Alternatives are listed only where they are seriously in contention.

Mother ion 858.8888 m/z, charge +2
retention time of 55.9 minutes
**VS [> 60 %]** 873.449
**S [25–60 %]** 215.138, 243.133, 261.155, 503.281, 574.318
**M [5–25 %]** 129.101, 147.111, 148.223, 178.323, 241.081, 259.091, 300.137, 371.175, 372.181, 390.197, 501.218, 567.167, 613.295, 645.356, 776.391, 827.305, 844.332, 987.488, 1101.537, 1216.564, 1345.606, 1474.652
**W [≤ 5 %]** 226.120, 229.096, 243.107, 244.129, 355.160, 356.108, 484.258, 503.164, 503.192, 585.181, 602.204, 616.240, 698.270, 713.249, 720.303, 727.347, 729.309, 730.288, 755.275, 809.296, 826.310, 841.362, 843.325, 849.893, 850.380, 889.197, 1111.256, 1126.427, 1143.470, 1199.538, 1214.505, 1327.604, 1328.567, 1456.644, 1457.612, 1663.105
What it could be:
  LEEEDNNPMAALENK | confident, 99%
Mods: none | Formula: C70H113N19O29S | Monoisotopic mass: 1715.7672 Da | Matched intensity: 86% | Bonds covered: 13 of 14 | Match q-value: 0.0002 | From protein: Splicing factor YJU2 (FGENESH: predicted gene_5.350, A0A0K3CB15) | Precursor neutral mass: 1715.763 Da
Labelled peaks: {"873.449": "y8", "243.133": "b2", "574.318": "y5", "503.281": "y4", "215.138": "a2", "261.155": "y2", "645.356": "y6", "1216.564": "y11", "372.181": "b3", "1345.606": "y12", "1474.652": "y13", "390.197": "y3", "987.488": "y9", "1101.537": "y10", "827.305": "b7-NH3", "241.081": "internal EE-H2O", "776.391": "y7", "844.332": "b7", "259.091": "internal EE", "129.101": "y1-H2O", "501.218": "b4", "300.137": "internal PMA", "147.111": "y1", "371.175": "internal PMAA", "244.129": "y2-NH3", "1214.505": "b11", "1457.612": "y13-NH3", "1199.538": "y11-NH3", "616.240": "b5", "1143.470": "b10", "1126.427": "b10-NH3", "1327.604": "b12", "1456.644": "b13", "849.893": "precursor-H2O++", "729.309": "y13-NH3++", "484.258": "internal PMAAL", "503.164": "internal EEED", "713.249": "b6-NH3", "1328.567": "y12-NH3", "730.288": "b6", "850.380": "precursor-NH3++", "826.310": "b7-H2O"}

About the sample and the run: The study covers Yarrowia lipolytica and Rhodotorula toruloides. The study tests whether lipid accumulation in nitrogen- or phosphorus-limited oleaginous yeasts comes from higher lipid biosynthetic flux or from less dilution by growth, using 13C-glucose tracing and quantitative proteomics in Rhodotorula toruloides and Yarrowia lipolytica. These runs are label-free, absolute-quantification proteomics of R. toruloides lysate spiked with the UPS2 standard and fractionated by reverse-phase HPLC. Sample details: strain: IFO0880; material: cells; method: label-free data-dependent acquisition, Orbitrap Fusion Lumos. Protease for the digest: trypsin. Acquired with HCD fragmentation.